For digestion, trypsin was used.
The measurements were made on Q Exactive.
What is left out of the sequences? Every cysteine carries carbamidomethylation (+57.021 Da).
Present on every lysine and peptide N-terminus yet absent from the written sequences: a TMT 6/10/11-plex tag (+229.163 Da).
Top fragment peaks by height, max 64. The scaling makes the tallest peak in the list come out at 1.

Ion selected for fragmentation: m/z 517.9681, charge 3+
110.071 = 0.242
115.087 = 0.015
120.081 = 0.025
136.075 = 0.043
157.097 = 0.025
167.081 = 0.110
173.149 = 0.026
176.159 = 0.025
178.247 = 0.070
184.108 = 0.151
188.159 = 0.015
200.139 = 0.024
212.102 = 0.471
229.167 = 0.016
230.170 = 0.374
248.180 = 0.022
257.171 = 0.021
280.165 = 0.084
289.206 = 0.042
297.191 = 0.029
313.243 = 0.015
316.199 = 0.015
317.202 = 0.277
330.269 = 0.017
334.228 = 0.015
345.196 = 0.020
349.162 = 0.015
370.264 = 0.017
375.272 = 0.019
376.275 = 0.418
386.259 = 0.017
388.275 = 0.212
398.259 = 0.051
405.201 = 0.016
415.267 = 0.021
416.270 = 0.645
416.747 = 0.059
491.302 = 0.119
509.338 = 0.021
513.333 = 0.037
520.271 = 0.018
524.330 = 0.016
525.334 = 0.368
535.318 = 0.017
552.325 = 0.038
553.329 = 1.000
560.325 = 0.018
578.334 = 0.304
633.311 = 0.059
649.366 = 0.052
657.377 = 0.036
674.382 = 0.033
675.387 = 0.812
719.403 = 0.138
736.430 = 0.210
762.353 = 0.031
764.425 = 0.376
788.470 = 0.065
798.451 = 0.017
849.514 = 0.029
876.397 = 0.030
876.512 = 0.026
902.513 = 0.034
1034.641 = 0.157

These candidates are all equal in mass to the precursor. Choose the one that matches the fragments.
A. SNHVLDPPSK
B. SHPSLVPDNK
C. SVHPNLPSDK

SVHPNLPSDK, candidate C. Matched b and y ion counts: 2 for A, 2 for B and 10 for C.

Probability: 0.99
Peak annotations: 553.33 (b3) | 675.39 (y4) | 416.27 (b2) | 212.10 (internal PN) | 376.28 (y1) | 764.43 (b5) | 230.17 (whole tag) | 525.33 (a3) | 578.33 (y3) | 317.20 (b1) | 110.07 (Imm-H) | 388.28 (a2) | 736.43 (a5) | 184.11 (internal PN-CO) | 491.30 (y2) | 788.47 (y5) | 398.26 (b2-H2O) | 289.21 (a1) | 657.38 (y4-H2O) | 902.51 (y6) | 560.33 (y3-H2O) | 535.32 (b3-H2O) | 349.16 (internal HPN)